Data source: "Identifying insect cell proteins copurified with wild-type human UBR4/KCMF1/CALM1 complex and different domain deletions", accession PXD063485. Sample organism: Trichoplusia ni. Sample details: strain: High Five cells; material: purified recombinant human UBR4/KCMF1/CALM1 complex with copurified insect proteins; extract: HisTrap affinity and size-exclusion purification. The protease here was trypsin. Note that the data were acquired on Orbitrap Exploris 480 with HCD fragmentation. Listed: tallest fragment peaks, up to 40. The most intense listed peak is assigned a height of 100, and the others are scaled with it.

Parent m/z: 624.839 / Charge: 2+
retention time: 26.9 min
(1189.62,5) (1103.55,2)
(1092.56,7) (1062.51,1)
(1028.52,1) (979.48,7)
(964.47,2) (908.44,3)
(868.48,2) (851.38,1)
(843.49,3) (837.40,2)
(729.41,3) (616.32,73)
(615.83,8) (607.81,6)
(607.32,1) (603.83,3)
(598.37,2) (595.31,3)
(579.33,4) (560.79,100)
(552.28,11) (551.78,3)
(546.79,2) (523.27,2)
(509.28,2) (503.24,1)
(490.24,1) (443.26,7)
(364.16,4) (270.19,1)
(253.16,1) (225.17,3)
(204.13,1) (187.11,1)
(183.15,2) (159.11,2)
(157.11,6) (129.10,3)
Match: RLAASVMRC(cam)GK
Reliability: very high, 99%
Matched intensity: 46%
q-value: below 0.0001
From protein: Ribosomal protein L19 (LOC113496638, A0A7E5VTX2)
Protein positions: 9-19
Species: Trichoplusia ni
Identified fragments: y1-H2O (129.10), y2-NH3 (187.11), y2 (204.13), b2-NH3 (253.16), b2 (270.19), y3 (364.16), b8^2 (443.26), y9^2 (490.24), y4-NH3 (503.24), b9^2 (523.27), y10^2 (546.79), b10^2 (551.78), b6 (598.37), prec-H2O^2 (615.83), prec-NH3^2 (616.32), b7 (729.41), y7 (837.40), b8-NH3 (868.48), y8 (908.44), y9 (979.48), b9-NH3 (1028.52), y10 (1092.56)